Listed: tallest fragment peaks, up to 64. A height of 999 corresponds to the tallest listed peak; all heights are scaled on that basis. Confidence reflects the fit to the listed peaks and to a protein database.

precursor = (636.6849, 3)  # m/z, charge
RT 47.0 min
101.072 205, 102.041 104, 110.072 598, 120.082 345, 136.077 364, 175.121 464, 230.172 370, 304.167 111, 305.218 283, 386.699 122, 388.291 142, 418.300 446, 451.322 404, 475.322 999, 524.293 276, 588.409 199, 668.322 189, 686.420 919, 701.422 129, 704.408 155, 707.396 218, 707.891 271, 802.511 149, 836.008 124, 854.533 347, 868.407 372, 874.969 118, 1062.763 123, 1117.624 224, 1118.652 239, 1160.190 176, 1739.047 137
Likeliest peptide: (tmtpro)-IGPNIQLAEC(cam)YGLR
P(correct): 0.90
Elemental formula: C78[13C]7H139N21[15N]2O24S; Precursor mass error: +3.6 ppm; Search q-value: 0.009; Taxon: Mus musculus
Identified fragments:
101.072 205 = Imm-Q, 102.041 104 = ?, 110.072 598 = ?, 120.082 345 = ?, 136.077 364 = Imm-Y, 175.121 464 = y1, 230.172 370 = ?, 304.167 111 = ?, 305.218 283 = whole tag, 386.699 122 = ?, 388.291 142 = ?, 418.300 446 = b1, 451.322 404 = ?, 475.322 999 = b2, 524.293 276 = ?, 588.409 199 = ?, 668.322 189 = y5, 686.420 919 = b4, 701.422 129 = ?, 704.408 155 = ?, 707.396 218 = ?, 707.891 271 = ?, 802.511 149 = ?, 836.008 124 = ?, 854.533 347 = ?, 868.407 372 = y7, 874.969 118 = ?, 1062.763 123 = ?, 1117.624 224 = ?, 1118.652 239 = ?, 1160.190 176 = ?, 1739.047 137 = ?

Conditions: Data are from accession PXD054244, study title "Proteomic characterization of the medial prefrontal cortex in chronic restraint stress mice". The sample was taken from Mus musculus. Recorded for this sample: material: medial prefrontal cortex. Proteins were proteolysed with trypsin. Tandem mass spectra were obtained on Orbitrap Fusion Lumos.